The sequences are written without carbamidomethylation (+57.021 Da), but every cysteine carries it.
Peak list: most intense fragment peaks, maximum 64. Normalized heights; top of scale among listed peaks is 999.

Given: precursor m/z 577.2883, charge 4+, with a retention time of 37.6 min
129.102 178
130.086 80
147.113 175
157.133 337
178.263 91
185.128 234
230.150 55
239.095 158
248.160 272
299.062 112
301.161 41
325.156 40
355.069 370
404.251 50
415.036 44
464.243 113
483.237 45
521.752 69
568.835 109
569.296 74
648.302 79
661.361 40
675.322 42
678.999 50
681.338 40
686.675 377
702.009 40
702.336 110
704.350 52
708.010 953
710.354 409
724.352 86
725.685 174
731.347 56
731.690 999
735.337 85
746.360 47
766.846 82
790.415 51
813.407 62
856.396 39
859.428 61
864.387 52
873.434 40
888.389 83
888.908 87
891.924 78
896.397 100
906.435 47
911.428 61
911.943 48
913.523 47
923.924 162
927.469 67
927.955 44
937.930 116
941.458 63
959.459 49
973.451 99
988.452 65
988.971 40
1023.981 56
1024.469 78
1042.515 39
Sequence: IASGRPYNPSM[+15.9949]SRPDAWGVTK [99%]
Modified residues: oxidation on M11
Precursor mass error: -1.4 ppm
Intensity explained: 45%
Protein: Betaine--homocysteine S-methyltransferase 1 (Bhmt, O35490)
Residues: 357-377
Organism: Mus musculus
Measured neutral mass: 2305.124 Da
Peak annotations:
129.102 178 y1-H2O
130.086 80 y1-NH3
147.113 175 y1
157.133 337 a2
178.263 91 unassigned
185.128 234 b2
230.150 55 y2-H2O
239.095 158 unassigned
248.160 272 y2
299.062 112 unassigned
301.161 41 SGR internal
325.156 40 unassigned
355.069 370 unassigned
404.251 50 y4
415.036 44 unassigned
464.243 113 unassigned
483.237 45 y13^3
521.752 69 unassigned
568.835 109 unassigned
569.296 74 unassigned
648.302 79 unassigned
661.361 40 y6
675.322 42 unassigned
678.999 50 y18^3
681.338 40 unassigned
686.675 377 unassigned
702.009 40 unassigned
702.336 110 unassigned
704.350 52 unassigned
708.010 953 y19^3
710.354 409 unassigned
724.352 86 y13^2
725.685 174 unassigned
731.347 56 unassigned
731.690 999 y20^3
735.337 85 unassigned
746.360 47 unassigned
766.846 82 unassigned
790.415 51 unassigned
813.407 62 unassigned
856.396 39 unassigned
859.428 61 unassigned
864.387 52 unassigned
873.434 40 unassigned
888.389 83 unassigned
888.908 87 unassigned
891.924 78 unassigned
896.397 100 unassigned
906.435 47 unassigned
911.428 61 y16^2
911.943 48 unassigned
913.523 47 unassigned
923.924 162 unassigned
927.469 67 unassigned
927.955 44 unassigned
937.930 116 unassigned
941.458 63 unassigned
959.459 49 unassigned
973.451 99 unassigned
988.452 65 unassigned
988.971 40 unassigned
1023.981 56 unassigned
1024.469 78 unassigned
1042.515 39 unassigned

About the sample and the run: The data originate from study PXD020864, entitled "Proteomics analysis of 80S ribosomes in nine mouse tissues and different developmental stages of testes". The sample comes from Mus musculus. Experimental condition: material: liver; time: adult; extract: 80S ribosome (monosome) proteins. Cleavage enzyme: trypsin. Data were collected with HCD fragmentation on Orbitrap Fusion Lumos.